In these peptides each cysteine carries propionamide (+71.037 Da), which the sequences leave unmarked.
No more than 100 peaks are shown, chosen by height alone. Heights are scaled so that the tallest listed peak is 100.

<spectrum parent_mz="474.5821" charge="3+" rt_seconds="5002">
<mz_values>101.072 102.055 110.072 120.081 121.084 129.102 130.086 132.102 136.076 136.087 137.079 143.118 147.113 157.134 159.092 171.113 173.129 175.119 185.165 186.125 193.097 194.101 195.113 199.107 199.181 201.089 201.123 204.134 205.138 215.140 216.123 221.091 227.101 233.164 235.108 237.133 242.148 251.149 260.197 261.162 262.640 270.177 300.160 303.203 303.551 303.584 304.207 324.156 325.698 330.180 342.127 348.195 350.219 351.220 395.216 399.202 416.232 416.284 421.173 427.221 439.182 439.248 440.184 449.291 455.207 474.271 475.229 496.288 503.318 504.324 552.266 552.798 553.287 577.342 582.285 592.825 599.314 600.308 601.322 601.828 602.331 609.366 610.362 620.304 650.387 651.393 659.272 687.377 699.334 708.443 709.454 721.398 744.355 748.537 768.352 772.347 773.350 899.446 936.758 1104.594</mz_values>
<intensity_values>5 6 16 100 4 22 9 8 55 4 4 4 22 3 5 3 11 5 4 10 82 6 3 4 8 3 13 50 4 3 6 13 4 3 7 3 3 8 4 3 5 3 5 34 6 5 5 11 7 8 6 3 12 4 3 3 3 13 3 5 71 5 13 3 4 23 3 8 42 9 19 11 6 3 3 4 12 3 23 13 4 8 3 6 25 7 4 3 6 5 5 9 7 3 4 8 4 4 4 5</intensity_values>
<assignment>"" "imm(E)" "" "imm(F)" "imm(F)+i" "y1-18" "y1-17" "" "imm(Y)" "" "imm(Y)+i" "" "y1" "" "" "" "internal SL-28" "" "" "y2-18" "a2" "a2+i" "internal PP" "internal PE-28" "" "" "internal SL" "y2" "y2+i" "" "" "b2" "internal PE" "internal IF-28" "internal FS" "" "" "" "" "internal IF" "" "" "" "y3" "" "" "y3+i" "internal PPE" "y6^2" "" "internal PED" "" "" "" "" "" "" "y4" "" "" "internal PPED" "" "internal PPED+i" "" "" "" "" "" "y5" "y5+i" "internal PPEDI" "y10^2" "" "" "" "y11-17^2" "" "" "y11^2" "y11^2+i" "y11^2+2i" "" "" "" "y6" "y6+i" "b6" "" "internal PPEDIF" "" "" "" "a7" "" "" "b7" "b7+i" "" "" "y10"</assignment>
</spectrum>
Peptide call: GYPPEDIFSLVGK (prob. 99%)
Elemental formula: C67H100N14O20
Theoretical neutral mass: 1420.7238 Da
Mass error: +0.4 ppm
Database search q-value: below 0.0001
Taxon: Bos taurus
Neutral mass: 1420.724 Da
Order not fixed by the main ion series: G1-Y2, P4-D6

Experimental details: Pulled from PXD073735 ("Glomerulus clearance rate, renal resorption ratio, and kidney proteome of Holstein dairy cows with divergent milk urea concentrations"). Sample organism: Bos taurus. Conditions of this sample: strain: German Holstein; material: kidney cortex and medulla; medium: total mixed ration, 15% crude protein. Proteins were proteolysed with trypsin. Source instrument: Q Exactive HF.